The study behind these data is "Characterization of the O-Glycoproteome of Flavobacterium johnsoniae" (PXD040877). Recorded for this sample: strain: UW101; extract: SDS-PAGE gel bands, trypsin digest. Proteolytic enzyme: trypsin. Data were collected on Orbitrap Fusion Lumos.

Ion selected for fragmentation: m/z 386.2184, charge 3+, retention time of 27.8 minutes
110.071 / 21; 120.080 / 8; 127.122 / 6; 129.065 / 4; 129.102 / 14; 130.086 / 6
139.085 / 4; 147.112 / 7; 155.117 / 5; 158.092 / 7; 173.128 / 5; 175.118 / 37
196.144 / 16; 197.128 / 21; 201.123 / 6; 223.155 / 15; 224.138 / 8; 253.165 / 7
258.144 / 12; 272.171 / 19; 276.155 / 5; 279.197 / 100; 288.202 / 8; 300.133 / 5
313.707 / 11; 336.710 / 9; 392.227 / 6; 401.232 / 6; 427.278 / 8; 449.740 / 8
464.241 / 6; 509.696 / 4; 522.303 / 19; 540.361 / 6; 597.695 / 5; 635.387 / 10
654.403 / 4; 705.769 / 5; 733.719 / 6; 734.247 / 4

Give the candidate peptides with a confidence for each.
{"QLNEDLRIR": "almost certain"}

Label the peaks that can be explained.
158.092 y(1)-NH3
175.118 y(1)
224.138 b(2)-H2O
279.197 y(4)^2+
288.202 y(2)
336.710 y(5)^2+
392.227 y(6)-H2O^2+
401.232 y(6)^2+
427.278 y(3)-NH3
449.740 y(7)-NH3^2+
540.361 y(4)-NH3
654.403 y(5)-H2O

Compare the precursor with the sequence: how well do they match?
The calculated value is m/z 386.2193, and the resulting error is -2.3 ppm.

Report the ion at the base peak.
Peak at m/z 279.197, assigned y(4)^2+: the last 4 residues (LRIR), charge 2+.

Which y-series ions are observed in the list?
y1, y2, y4, y5 and y6.

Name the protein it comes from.
Porin (Fjoh_1779, A5FJ03), residues 260 to 268.